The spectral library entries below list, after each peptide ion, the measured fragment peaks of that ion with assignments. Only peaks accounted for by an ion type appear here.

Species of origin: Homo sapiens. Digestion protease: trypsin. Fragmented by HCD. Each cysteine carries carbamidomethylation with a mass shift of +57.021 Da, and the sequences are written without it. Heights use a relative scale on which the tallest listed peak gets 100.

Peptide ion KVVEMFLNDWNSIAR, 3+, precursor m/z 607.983
1235.611 <3> (y10)
1088.545 <3> (y9)
1076.545 <17> (b9)
975.463 <32> (y8)
958.443 <11> (y8-NH3)
957.448 <4> (y8-H2O)
861.420 <31> (y7)
847.475 <16> (b7)
746.394 <42> (y6)
734.389 <40> (b6)
706.393 <7> (a6)
609.803 <2> (y10-NH3²⁺)
587.323 <21> (b5)
560.315 <100> (y5)
543.289 <19> (y5-NH3)
542.301 <3> (y5-H2O)
507.224 <3> (internal-VEMF)
456.283 <7> (b4)
446.271 <50> (y4)
408.155 <2> (internal-EMF)
360.158 <4> (internal-VEM)
359.240 <16> (y3)
343.161 <3> (internal-LND)
327.240 <8> (b3)
309.228 <4> (b3-H2O)
302.113 <2> (internal-DW)
274.119 <6> (internal-DW-CO)
261.159 <3> (internal-FL)
246.156 <14> (y2)
233.165 <9> (internal-FL-CO)
230.077 <9> (internal-ND)
229.118 <7> (internal-VE)
228.170 <2> (b2)
228.134 <7> (internal-LN)
211.144 <7> (b2-NH3)
202.082 <4> (internal-NS)
201.123 <8> (internal-SI)
175.119 <21> (y1)
173.128 <3> (internal-SI-CO)
159.092 <52> (imm(W))
158.093 <3> (y1-NH3)
Conf.: 99%

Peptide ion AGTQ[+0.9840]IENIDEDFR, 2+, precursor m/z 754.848
1279.576 <7> (y10)
1262.563 <3> (y10-NH3)
1261.578 <5> (y10-H2O)
1150.537 <25> (y9)
1037.452 <62> (y8)
1019.442 <10> (y8-H2O)
908.411 <42> (y7)
891.379 <9> (y7-NH3)
794.368 <16> (y6)
681.284 <31> (y5)
664.257 <4> (y5-NH3)
583.274 <3> (b6-H2O)
566.257 <21> (y4)
548.249 <4> (y4-H2O)
472.242 <4> (b5)
454.230 <5> (b5-H2O)
444.245 <6> (a5)
437.214 <7> (y3)
359.156 <16> (b4)
357.176 <5> (internal-IEN)
344.182 <3> (internal-TQ[+0.9840]I)
341.146 <39> (b4-H2O)
331.162 <4> (a4)
326.172 <4> (internal-TQ[+0.9840]I-H2O)
322.187 <100> (y2)
305.161 <5> (y2-NH3)
288.120 <5> (internal-GTQ[+0.9840])
270.108 <8> (internal-GTQ[+0.9840]-H2O)
263.103 <3> (internal-DF)
244.092 <11> (internal-EN)
243.134 <6> (internal-Q[+0.9840]I)
231.098 <12> (internal-TQ[+0.9840])
230.114 <20> (b3)
229.119 <3> (internal-ID)
228.135 <3> (internal-NI)
226.082 <5> (internal-EN-H2O)
216.098 <5> (internal-EN-CO)
215.139 <8> (internal-Q[+0.9840]I-CO)
213.087 <11> (internal-TQ[+0.9840]-H2O)
212.103 <29> (b3-H2O)
203.103 <5> (internal-TQ[+0.9840]-CO)
175.119 <25> (y1)
159.077 <4> (internal-GT)
158.093 <5> (y1-NH3)
141.066 <5> (internal-GT-H2O)
129.066 <3> (b2)
120.081 <15> (imm(F))
Conf.: 99%

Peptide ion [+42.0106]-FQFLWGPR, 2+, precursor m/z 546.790
903.494 <3> (y7)
886.465 <19> (y7-NH3)
775.431 <100> (y6)
758.401 <3> (y6-NH3)
628.367 <29> (y5)
578.306 <1> (b4)
561.276 <2> (b4-NH3)
538.277 <12> (p-NH3²⁺)
515.277 <31> (y4)
504.265 <2> (internal-FLWG)
498.249 <6> (y4-NH3)
465.216 <13> (b3)
448.194 <2> (b3-NH3)
329.196 <20> (y3)
318.147 <48> (b2)
312.169 <10> (y3-NH3)
290.152 <28> (a2)
272.175 <5> (y2)
261.163 <1> (internal-FL)
255.147 <5> (y2-NH3)
233.167 <2> (internal-FL-CO)
190.088 <2> (b1)
175.121 <5> (y1)
162.093 <21> (a1)
159.093 <4> (imm(W))
155.083 <1> (internal-GP)
127.088 <4> (internal-GP-CO)
120.082 <19> (imm(F))
Conf.: 99%